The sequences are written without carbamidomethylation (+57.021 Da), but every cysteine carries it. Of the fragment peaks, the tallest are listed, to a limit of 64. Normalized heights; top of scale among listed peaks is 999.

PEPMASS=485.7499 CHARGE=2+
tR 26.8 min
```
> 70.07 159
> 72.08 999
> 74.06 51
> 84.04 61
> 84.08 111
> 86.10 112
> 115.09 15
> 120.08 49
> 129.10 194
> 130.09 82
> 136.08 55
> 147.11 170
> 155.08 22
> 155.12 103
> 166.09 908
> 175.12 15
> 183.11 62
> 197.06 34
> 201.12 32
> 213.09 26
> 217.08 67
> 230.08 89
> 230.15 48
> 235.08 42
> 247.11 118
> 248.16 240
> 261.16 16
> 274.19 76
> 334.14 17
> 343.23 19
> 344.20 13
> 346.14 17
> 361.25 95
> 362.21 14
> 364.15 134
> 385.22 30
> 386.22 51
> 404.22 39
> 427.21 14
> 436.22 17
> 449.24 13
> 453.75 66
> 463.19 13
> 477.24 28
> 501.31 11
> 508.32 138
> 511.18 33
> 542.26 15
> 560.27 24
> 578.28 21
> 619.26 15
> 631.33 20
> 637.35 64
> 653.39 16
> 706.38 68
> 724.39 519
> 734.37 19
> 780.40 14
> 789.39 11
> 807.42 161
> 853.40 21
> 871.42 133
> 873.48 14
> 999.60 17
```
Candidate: VM[Oxidation]SEFLTK - 0.99
Calculated monoisotopic mass: 969.4841 Da; Error: +1.2 ppm; Source protein: PWWP domain-containing protein (SMACR_04341, A0A8S9A1I4); Residues: 468-475; Measured neutral mass: 969.485 Da; Residues the ladder does not order: E4-F5
Peak identities: y1 147.11, y2 248.16, y3 361.25, y5 637.35, y6 724.39, y7 871.42, y7^2 436.22, b2 247.11, b3 334.14, y1-H2O 129.10, y1-NH3 130.09, y2-H2O 230.15, y3-H2O 343.23, y6-H2O 706.38, y7-CH4SO 807.42, y7-H2O 853.40, y7-CH4SO^2 404.22, y7-H2O^2 427.21, b2-CH4SO 183.11, precursor-CH4SO^2 453.75, precursor-NH3^2 477.24, int SE 217.08, int M[Oxidation]S 235.08, int FL 261.16, int FLT-H2O 344.20, int SEF-H2O 346.14, int FLT 362.21, int SEF 364.15, int M[Oxidation]SEF 511.18, imm. V 72.08, imm. T 74.06, imm. E-H2O 84.04, imm. K-NH3 84.08, imm. L/I 86.10, imm. F 120.08

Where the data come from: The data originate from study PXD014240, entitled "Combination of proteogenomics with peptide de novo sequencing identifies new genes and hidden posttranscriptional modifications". Species of origin: Sordaria macrospora. The digesting enzyme was trypsin.